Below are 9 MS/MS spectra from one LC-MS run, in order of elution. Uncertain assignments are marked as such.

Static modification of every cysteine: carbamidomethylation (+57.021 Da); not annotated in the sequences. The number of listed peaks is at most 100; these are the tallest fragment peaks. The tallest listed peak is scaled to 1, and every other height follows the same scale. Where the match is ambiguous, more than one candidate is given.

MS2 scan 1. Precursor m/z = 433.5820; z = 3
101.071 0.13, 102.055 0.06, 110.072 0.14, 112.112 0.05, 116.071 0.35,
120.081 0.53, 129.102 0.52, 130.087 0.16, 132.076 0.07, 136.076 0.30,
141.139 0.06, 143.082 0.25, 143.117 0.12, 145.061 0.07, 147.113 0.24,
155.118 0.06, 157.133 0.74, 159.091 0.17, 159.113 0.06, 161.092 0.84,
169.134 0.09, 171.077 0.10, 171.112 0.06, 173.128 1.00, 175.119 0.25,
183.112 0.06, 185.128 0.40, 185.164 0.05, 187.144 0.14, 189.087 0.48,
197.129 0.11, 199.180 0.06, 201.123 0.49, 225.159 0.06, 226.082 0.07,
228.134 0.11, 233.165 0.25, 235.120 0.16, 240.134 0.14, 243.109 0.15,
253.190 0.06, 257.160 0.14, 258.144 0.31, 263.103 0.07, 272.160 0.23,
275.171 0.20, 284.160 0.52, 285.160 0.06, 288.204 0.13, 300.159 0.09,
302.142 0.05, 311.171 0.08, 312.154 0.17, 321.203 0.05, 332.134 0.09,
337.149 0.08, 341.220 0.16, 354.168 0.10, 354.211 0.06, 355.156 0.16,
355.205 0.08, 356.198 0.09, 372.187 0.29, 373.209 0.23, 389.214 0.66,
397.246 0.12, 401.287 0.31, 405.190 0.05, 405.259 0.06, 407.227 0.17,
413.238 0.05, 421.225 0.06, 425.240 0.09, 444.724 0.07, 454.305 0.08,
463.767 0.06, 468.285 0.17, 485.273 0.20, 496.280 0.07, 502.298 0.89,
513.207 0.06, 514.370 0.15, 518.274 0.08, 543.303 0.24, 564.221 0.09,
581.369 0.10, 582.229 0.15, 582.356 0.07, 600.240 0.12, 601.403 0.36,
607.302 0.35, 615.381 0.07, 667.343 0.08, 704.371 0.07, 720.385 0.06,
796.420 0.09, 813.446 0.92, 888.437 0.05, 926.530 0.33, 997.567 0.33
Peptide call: TSIAID(-18.01)TIINQK
Probability: 0.65
Other possibilities: TSIAIDT(-18.01)IINQK (0.25)
These differ only in where the modification sits.
Source protein: ATP synthase F(1) complex subunit alpha, mitochondrial (Atp5f1a, Q03265); Residues: 219-230; Organism: Mus musculus
Explained peaks (best match): y1 at 147.113, y2 at 275.171, y3 at 389.214, y4 at 502.298, y5 at 615.381, y7 at 813.446, y7++ at 407.227, y8 at 926.530, y8++ at 463.767, y9 at 997.567, b2 at 189.087, b4 at 373.209, y1-H2O at 129.102, y1-NH3 at 130.087, y2-H2O at 257.160, y2-NH3 at 258.144, y3-NH3 at 372.187, y4-NH3 at 485.273, y7-NH3 at 796.420, b2-H2O at 171.077, b3-H2O at 284.160, b5-H2O at 468.285, a2 at 161.092, internal SIA at 272.160, internal ID(-18.01)T at 312.154, internal IIN at 341.220, internal ID(-18.01)TI at 425.240, Imm-Q at 101.071

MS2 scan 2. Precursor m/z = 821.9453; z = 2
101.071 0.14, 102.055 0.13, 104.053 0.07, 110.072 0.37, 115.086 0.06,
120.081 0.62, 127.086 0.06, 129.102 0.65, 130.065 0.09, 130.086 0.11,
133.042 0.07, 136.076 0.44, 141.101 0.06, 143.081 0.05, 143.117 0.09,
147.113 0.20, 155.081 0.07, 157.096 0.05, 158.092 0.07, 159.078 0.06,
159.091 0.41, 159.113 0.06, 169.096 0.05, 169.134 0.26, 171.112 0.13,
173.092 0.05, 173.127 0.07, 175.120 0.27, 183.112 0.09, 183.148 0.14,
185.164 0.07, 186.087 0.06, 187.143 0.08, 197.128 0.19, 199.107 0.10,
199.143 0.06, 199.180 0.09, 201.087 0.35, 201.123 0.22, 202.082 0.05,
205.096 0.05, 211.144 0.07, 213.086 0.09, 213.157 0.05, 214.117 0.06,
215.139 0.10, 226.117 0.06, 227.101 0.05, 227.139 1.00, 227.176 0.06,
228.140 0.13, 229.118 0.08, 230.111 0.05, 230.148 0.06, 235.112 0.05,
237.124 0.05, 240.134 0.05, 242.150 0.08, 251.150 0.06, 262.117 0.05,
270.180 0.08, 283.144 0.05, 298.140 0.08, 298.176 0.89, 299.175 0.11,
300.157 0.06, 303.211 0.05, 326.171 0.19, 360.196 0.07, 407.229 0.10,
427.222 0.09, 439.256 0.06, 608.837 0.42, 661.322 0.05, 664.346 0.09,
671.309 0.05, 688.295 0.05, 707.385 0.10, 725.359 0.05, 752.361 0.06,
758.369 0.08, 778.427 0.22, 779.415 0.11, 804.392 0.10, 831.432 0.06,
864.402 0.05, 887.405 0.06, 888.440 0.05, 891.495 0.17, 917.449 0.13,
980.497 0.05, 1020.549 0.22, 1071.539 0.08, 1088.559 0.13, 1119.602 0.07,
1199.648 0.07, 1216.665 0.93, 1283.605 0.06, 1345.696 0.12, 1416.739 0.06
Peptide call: (+27.99)-VVAEPVELAQEFRK
Probability: 0.85
Modified residues: formylation on the N-terminus; Elemental formula: C74H119N19O23; Monoisotopic mass: 1641.8726 Da; Source protein: NADH dehydrogenase [ubiquinone] iron-sulfur protein 3, mitochondrial (Ndufs3, Q9DCT2); Residues: 218-231; Organism: Mus musculus; Stretches of unproven order: V1-V2, Q10-F12
Explained peaks: y1 at 147.113, y2 at 303.211, y5 at 707.385, y6 at 778.427, y7 at 891.495, y8 at 1020.549, y9 at 1119.602, y10 at 1216.665, y10++ at 608.837, y11 at 1345.696, y12 at 1416.739, b2 at 227.139, b3 at 298.176, b4 at 427.222, y1-H2O at 129.102, y1-NH3 at 130.086, y10-NH3 at 1199.648, y11-H2O++ at 664.346, a2 at 199.143, a3 at 270.180, internal AEP at 298.140, internal VAE at 300.157, internal EPV at 326.171, internal PVEL at 439.256, Imm-Q at 101.071, Imm-E at 102.055, Imm-F at 120.081

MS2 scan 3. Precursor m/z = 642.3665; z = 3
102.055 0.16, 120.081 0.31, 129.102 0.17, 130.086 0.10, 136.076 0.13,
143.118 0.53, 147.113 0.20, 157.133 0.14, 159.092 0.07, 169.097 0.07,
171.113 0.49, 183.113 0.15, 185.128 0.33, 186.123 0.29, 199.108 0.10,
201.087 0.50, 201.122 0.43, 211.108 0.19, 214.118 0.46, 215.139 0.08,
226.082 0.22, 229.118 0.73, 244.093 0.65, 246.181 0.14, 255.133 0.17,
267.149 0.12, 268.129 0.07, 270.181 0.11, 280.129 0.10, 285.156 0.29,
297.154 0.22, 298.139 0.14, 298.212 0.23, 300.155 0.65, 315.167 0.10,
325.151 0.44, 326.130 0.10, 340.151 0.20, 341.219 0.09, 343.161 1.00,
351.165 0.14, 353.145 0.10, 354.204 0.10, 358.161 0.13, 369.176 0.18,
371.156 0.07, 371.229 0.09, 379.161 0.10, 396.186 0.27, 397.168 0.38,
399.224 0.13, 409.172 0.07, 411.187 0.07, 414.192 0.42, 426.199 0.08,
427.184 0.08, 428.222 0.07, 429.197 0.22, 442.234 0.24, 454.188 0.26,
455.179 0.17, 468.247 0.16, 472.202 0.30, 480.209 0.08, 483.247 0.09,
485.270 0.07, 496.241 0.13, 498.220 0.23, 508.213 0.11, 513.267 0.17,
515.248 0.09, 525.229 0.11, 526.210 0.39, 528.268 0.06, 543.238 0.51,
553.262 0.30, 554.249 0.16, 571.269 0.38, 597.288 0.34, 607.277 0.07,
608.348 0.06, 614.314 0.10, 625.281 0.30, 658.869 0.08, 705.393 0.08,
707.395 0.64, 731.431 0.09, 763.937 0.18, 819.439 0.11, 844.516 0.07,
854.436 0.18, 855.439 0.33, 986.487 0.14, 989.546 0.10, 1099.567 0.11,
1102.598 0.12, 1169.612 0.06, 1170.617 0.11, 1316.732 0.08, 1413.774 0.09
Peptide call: GIVELPTLEELKVEEVK
Probability: 0.99
Modified residues: none; Elemental formula: C87H149N19O29; Monoisotopic mass: 1924.0769 Da; Source protein: NADH dehydrogenase [ubiquinone] 1 alpha subcomplex subunit 8 (Ndufa8, Q9DCJ5); Residues: 3-19; Organism: Mus musculus; Stretches of unproven order: G1-I2, K12-E15
Explained peaks: y1 at 147.113, y2 at 246.181, y6 at 731.431, y7 at 844.516, y9 at 1102.598, y10++ at 608.348, y11 at 1316.732, y11++ at 658.869, y12 at 1413.774, y12++ at 707.395, y13++ at 763.937, b2 at 171.113, b3 at 270.181, b4 at 399.224, y1-H2O at 129.102, y1-NH3 at 130.086, a2 at 143.118, a4 at 371.229, Imm-E at 102.055

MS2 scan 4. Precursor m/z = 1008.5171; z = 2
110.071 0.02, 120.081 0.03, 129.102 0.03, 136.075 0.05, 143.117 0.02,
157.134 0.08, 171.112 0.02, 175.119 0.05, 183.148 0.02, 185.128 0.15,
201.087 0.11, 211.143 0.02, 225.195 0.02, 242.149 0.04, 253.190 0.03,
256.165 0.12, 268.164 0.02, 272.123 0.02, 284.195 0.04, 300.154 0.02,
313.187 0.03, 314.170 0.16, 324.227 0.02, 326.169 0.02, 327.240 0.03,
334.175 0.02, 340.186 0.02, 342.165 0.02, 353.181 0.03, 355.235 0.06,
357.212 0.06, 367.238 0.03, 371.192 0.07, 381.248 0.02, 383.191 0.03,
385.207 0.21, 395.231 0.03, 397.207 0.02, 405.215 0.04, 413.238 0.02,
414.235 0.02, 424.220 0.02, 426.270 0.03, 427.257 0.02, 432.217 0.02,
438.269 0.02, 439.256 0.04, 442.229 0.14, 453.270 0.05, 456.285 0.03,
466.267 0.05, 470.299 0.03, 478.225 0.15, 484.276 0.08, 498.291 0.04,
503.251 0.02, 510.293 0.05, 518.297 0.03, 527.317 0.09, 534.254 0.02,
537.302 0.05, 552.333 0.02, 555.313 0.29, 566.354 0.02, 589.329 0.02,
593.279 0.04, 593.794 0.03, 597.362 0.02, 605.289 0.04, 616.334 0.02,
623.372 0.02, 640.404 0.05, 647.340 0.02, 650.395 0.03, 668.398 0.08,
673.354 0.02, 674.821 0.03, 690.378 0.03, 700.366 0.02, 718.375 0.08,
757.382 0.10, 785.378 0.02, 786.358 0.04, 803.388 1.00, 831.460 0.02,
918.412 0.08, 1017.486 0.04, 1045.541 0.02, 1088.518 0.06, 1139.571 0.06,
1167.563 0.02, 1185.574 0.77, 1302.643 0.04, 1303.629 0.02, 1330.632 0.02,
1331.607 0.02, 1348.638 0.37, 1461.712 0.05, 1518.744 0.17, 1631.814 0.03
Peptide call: AIAELGIYPAVDPLDSTS(+27.99)R
Probability: 0.35
Other possibilities: AIAELGIYPAVDPLDS(+27.99)TSR (0.35); AIAELGIYPAVDPLDST(+27.99)SR (0.20)
These differ only in where the modification sits.
Source protein: ATP synthase F(1) complex catalytic subunit beta, mitochondrial (Atp5f1b, P56480); Residues: 388-406; Organism: Mus musculus
Explained peaks (best match): y1 at 175.119, y4 at 478.225, y7 at 803.388, y8 at 918.412, y9 at 1017.486, y10 at 1088.518, y11 at 1185.574, y12 at 1348.638, y12++ at 674.821, y13 at 1461.712, y14 at 1518.744, y15 at 1631.814, b2 at 185.128, b3 at 256.165, b4 at 385.207, b5 at 498.291, b6 at 555.313, b7 at 668.398, b8 at 831.460, y7-H2O at 785.378, y7-NH3 at 786.358, y11-H2O at 1167.563, y12-H2O at 1330.632, y12-NH3 at 1331.607, b6-H2O at 537.302, a2 at 157.134, a4 at 357.212, a5 at 470.299, a6 at 527.317, a7 at 640.404, internal LG-CO at 143.117, internal LG at 171.112, internal PL-CO at 183.148, internal AE at 201.087, internal PL at 211.143, internal PAV at 268.164, internal LGI at 284.195, internal ELG at 300.154, internal IAE at 314.170, internal DPL at 326.169, internal GIY at 334.175, internal AELG at 371.192, internal PAVD at 383.191, internal ELGI at 413.238, internal IAEL at 427.257, Imm-Y at 136.075

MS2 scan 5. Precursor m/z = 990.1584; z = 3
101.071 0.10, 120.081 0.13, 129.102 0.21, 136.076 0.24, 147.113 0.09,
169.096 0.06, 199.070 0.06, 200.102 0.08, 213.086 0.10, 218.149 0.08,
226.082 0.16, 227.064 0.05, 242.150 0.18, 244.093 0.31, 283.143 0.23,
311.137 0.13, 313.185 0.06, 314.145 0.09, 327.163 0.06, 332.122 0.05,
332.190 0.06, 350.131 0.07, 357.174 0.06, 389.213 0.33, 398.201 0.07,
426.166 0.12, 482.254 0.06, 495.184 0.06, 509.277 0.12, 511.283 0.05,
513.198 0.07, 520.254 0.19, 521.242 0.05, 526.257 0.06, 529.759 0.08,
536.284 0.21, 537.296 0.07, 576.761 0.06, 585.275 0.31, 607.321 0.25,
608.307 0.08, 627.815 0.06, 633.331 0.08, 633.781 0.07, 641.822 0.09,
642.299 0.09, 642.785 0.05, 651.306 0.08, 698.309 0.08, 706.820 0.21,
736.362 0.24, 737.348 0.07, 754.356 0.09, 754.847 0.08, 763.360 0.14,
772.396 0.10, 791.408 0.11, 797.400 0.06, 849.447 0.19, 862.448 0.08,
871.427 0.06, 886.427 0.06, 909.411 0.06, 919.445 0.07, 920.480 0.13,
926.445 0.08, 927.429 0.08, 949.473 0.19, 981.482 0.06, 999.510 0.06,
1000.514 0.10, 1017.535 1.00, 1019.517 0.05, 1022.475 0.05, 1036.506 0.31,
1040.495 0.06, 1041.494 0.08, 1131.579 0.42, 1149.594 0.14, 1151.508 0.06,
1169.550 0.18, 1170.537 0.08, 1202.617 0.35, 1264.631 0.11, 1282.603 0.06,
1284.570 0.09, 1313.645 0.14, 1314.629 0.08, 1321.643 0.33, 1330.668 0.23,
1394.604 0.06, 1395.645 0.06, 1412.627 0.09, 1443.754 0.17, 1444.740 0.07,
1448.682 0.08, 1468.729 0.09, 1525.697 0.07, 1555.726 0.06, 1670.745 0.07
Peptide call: ENPNAN(+0.98)KGTLEDQIIQANPALEAFGNAK
Probability: 0.50
Other possibilities: ENPN(+0.98)ANKGTLEDQIIQANPALEAFGNAK (0.45)
These differ only in where the modification sits.
Source protein: Myosin-6 (Myh6, Q02566); Residues: 208-235; Organism: Mus musculus
Explained peaks (best match): y1 at 147.113, y2 at 218.149, y3 at 332.190, y4 at 389.213, y5 at 536.284, y6 at 607.321, y7 at 736.362, y8 at 849.447, y9 at 920.480, y10 at 1017.535, y10++ at 509.277, y11 at 1131.579, y12 at 1202.617, y13 at 1330.668, y14 at 1443.754, b2 at 244.093, b9 at 927.429, b10 at 1040.495, b11 at 1169.550, b11++ at 585.275, b12 at 1284.570, b12++ at 642.785, b13 at 1412.627, b13++ at 706.820, b14 at 1525.697, b14++ at 763.360, b17++ at 919.445, y1-H2O at 129.102, y10-H2O at 999.510, y10-NH3 at 1000.514, y13-NH3 at 1313.645, b2-H2O at 226.082, b2-NH3 at 227.064, b9-H2O at 909.411, b10-H2O at 1022.475, b11-NH3++ at 576.761, b12-H2O++ at 633.781, b13-H2O at 1394.604, b13-NH3++ at 698.309, b14-H2O++ at 754.356, b14-NH3++ at 754.847, internal PA at 169.096, internal QA at 200.102, internal QI at 242.150, internal IQA at 313.185, internal QAN at 314.145, internal DQI at 357.174, Imm-Q at 101.071, Imm-F at 120.081

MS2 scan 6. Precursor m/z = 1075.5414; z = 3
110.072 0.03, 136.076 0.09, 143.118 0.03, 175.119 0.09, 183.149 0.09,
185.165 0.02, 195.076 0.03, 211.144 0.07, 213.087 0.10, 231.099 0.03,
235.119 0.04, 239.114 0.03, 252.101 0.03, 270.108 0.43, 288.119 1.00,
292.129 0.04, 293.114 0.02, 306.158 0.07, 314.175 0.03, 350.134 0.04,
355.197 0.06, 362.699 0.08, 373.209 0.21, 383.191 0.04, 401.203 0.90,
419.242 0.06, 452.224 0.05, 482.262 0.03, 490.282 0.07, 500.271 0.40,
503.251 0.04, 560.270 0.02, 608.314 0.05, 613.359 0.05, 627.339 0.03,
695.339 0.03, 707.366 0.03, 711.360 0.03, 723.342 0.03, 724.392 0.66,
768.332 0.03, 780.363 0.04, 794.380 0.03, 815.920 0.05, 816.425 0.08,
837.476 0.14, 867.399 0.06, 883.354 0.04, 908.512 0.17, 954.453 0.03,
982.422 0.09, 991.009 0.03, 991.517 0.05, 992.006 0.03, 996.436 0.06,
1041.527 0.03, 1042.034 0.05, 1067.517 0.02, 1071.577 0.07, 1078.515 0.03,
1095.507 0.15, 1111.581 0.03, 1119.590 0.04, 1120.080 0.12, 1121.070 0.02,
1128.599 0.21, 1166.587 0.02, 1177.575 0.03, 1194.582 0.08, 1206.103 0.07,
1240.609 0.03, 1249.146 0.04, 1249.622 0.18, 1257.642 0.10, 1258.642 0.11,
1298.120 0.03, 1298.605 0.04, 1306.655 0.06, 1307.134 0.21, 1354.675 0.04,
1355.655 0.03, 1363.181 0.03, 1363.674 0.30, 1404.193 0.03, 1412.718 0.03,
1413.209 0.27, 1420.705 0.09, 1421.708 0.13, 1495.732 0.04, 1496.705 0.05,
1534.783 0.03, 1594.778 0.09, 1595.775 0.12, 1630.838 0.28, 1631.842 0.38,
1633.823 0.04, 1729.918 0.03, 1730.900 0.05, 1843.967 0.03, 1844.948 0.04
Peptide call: (+27.99)-TTGIVLDSGDGVTHNVPIYEGYALPHAIMR
Probability: 0.80
Explained peaks: y1 at 175.119, y2 at 306.158, y3 at 419.242, y4 at 490.282, y5 at 627.339, y5++ at 314.175, y6 at 724.392, y6++ at 362.699, y7 at 837.476, y8 at 908.512, y9 at 1071.577, y10 at 1128.599, y11 at 1257.642, y12 at 1420.705, y14 at 1630.838, y14++ at 815.920, y15 at 1729.918, y16 at 1843.967, y17++ at 991.009, y18++ at 1041.527, y20++ at 1119.590, y24++ at 1306.655, y25++ at 1363.181, y26++ at 1412.718, b2 at 231.099, b3 at 288.119, b4 at 401.203, b5 at 500.271, b6 at 613.359, b15 at 1495.732, b16 at 1594.778, b23++ at 1194.582, y6-NH3 at 707.366, y10-NH3 at 1111.581, y11-NH3 at 1240.609, y24-NH3++ at 1298.120, y25-NH3++ at 1354.675, y26-NH3++ at 1404.193, b2-H2O at 213.087, b3-H2O at 270.108, b4-H2O at 383.191, b5-H2O at 482.262, b14-H2O at 1363.674, a4 at 373.209, internal PI-CO at 183.149, internal PI at 211.144, internal PH at 235.119, internal TH at 239.114, internal GYA at 292.129, internal YE at 293.114, internal YEG at 350.134, internal VTHN at 452.224, internal PIYE at 503.251, internal PIYEG at 560.270, Imm-H at 110.072, Imm-Y at 136.076, y14++ isotope at 816.425, y17++ isotope at 991.517, y18++ isotope at 1042.034, y11 isotope at 1258.642, y12 isotope at 1421.708, b16 isotope at 1595.775, y14 isotope at 1631.842

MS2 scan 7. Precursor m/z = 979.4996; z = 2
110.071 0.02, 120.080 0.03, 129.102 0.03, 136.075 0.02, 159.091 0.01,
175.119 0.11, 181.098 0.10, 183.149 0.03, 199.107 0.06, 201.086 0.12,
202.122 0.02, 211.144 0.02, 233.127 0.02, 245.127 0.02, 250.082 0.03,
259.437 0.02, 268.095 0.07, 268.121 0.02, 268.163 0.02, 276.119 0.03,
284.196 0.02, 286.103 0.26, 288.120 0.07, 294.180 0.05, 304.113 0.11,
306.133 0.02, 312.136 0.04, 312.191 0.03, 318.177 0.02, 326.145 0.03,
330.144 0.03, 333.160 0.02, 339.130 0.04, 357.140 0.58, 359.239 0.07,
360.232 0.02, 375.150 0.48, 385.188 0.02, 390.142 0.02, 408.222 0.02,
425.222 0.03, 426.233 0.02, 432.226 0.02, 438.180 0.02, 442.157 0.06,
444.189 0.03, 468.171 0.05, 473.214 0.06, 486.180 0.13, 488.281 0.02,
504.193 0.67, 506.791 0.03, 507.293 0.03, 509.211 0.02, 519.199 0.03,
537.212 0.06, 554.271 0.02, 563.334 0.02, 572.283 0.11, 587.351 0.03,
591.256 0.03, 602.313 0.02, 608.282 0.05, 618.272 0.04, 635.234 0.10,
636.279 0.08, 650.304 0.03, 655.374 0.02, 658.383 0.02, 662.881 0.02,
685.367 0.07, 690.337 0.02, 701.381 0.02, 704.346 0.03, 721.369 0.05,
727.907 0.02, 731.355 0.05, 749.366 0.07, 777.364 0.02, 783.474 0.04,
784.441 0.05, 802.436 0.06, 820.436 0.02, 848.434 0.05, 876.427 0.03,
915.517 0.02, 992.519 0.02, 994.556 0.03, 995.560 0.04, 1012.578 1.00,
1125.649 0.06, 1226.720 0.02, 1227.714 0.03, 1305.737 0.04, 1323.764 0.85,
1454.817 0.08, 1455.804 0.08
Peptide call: (+27.99)-TSSAEMPTIPLGSAVEAIR
Probability: 0.85
Modified residues: formylation on the N-terminus; Elemental formula: C83H140N22O30S; Monoisotopic mass: 1956.9826 Da; Source protein: MICOS complex subunit Mic60 (Immt, Q8CAQ8); Residues: 581-599; Organism: Mus musculus; Stretches of unproven order: T1-S3, G12-S13, A17-I18
Explained peaks: y1 at 175.119, y3 at 359.239, y4 at 488.281, y5 at 587.351, y6 at 658.383, y8 at 802.436, y9 at 915.517, y10 at 1012.578, y10++ at 506.791, y11 at 1125.649, y11++ at 563.334, y12 at 1226.720, y13 at 1323.764, y14 at 1454.817, y14++ at 727.907, b3 at 304.113, b4 at 375.150, b5 at 504.193, b6 at 635.234, y8-H2O at 784.441, y10-H2O at 994.556, y10-NH3 at 995.560, y13-H2O at 1305.737, b3-H2O at 286.103, b4-H2O at 357.140, b5-H2O at 486.180, a3 at 276.119, internal PT-H2O at 181.098, internal IP-CO at 183.149, internal PT at 199.107, internal AE at 201.086, internal IP at 211.144, internal PLG at 268.163, internal SAE at 288.120, internal PTI-H2O at 294.180, internal PTI at 312.191, internal PLGSA at 426.233, y10++ isotope at 507.293, y12 isotope at 1227.714

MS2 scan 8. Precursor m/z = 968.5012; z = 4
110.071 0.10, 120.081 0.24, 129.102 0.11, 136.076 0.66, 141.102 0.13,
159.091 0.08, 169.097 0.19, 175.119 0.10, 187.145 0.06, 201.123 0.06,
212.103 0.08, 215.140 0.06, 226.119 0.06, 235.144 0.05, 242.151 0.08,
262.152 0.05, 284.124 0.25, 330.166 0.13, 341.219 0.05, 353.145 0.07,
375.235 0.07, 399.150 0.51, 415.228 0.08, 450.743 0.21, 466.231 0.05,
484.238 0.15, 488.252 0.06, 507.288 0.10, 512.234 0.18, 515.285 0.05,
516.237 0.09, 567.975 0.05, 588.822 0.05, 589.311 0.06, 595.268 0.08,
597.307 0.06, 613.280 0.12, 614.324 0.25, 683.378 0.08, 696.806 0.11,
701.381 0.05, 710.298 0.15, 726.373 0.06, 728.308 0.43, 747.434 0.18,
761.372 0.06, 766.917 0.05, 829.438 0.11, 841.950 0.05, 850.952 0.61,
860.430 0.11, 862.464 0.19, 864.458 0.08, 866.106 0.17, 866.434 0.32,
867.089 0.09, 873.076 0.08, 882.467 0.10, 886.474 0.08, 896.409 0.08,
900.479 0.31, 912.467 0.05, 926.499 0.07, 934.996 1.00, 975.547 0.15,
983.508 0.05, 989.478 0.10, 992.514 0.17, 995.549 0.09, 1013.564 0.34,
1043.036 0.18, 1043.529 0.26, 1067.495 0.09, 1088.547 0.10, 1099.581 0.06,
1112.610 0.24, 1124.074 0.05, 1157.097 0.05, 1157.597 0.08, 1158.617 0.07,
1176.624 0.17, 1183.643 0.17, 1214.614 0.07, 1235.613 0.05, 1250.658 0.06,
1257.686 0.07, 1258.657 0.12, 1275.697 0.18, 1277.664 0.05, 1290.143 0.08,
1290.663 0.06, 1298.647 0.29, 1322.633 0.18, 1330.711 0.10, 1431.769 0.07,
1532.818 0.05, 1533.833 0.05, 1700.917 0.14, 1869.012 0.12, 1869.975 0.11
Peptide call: KGS(+27.99)ITSVQAIYVPADDLTDPAPATTFAHLDATTVLSR
Probability: 0.65
Other possibilities: KGSIT(+27.99)SVQAIYVPADDLTDPAPATTFAHLDATTVLSR (0.15)
These differ only in where the modification sits.
Explained peaks (best match): y1 at 175.119, y2 at 262.152, y3 at 375.235, y7 at 747.434, y8 at 862.464, y9 at 975.547, y10 at 1112.610, y11 at 1183.643, y12 at 1330.711, y13 at 1431.769, y14 at 1532.818, y14++ at 766.917, y16 at 1700.917, y16++ at 850.952, y17++ at 886.474, y18 at 1869.012, y18++ at 934.996, y19++ at 992.514, y20++ at 1043.036, y21++ at 1099.581, y22++ at 1157.097, y23++ at 1214.614, y25++ at 1298.647, y25+++ at 866.106, b5 at 515.285, b7 at 701.381, b8 at 829.438, b8++ at 415.228, b9 at 900.479, b9++ at 450.743, b10 at 1013.564, b10++ at 507.288, b11 at 1176.624, b11++ at 588.822, b12 at 1275.697, y16-H2O++ at 841.950, y18-NH3++ at 926.499, y19-H2O++ at 983.508, y25-NH3++ at 1290.143, b2-NH3 at 169.097, b3-NH3 at 284.124, b7-H2O at 683.378, b9-H2O at 882.467, b10-H2O at 995.549, b11-H2O at 1158.617, b12-H2O at 1257.686, b12-NH3 at 1258.657, b18-H2O at 1869.975, internal IT-CO at 187.145, internal TV at 201.123, internal IT at 215.140, internal S(+27.99)IT at 330.166, internal PADD at 399.150, internal PADDL at 512.234, internal PADDLT at 613.280, Imm-H at 110.071, Imm-F at 120.081, Imm-Y at 136.076, y25+++ isotope at 866.434, y20++ isotope at 1043.529, y22++ isotope at 1157.597, y14 isotope at 1533.833

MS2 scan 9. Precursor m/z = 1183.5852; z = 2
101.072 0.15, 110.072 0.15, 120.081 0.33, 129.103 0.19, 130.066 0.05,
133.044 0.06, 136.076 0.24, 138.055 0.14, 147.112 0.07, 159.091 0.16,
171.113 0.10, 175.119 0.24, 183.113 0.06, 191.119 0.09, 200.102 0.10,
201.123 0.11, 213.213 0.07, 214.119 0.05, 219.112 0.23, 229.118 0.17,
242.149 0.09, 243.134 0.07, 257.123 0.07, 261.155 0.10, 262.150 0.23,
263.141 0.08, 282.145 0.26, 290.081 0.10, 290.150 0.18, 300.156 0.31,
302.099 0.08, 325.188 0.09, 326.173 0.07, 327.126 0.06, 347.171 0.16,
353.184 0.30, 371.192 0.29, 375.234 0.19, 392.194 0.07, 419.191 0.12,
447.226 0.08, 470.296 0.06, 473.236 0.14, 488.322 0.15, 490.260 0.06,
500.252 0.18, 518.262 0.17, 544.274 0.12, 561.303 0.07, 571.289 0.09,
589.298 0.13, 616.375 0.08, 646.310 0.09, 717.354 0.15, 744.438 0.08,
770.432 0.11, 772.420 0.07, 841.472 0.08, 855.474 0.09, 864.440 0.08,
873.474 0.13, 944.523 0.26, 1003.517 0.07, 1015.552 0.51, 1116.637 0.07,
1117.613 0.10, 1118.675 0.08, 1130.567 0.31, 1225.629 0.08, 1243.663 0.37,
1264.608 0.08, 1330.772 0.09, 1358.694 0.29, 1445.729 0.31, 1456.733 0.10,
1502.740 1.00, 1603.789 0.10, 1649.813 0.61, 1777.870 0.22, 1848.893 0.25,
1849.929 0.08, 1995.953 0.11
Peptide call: EVAAFAQFGSDLDAAT(+27.99)QQLLSR
Probability: 0.90
Modified residues: formylation on T16; Elemental formula: C103H160N28O36; Monoisotopic mass: 2365.1550 Da; Source protein: ATP synthase F(1) complex subunit alpha, mitochondrial (Atp5f1a, Q03265); Residues: 442-463; Organism: Mus musculus; Stretches of unproven order: E1-V2
Explained peaks: y1 at 175.119, y2 at 262.150, y3 at 375.234, y4 at 488.322, y5 at 616.375, y6 at 744.438, y7 at 873.474, y8 at 944.523, y9 at 1015.552, y10 at 1130.567, y11 at 1243.663, y12 at 1358.694, y13 at 1445.729, y14 at 1502.740, y15 at 1649.813, y16 at 1777.870, y17 at 1848.893, y18 at 1995.953, b2 at 229.118, b3 at 300.156, b4 at 371.192, b5 at 518.262, b6 at 589.298, b7 at 717.354, b8 at 864.440, y7-H2O at 855.474, y11-H2O at 1225.629, b3-H2O at 282.145, b4-H2O at 353.184, b5-H2O at 500.252, b6-H2O at 571.289, a2 at 201.123, a6 at 561.303, internal VA at 171.113, internal AF-CO at 191.119, internal AQ at 200.102, internal AF at 219.112, internal QL at 242.149, internal QQ at 257.123, internal AAF at 290.150, internal FAQ at 347.171, Imm-Q at 101.072, Imm-F at 120.081

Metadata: Taxonomy: Mus musculus. Sample conditions: genotype: wild type; material: heart; extract: integral membrane fraction (carbonate-extracted); time: adult. Protease: trypsin.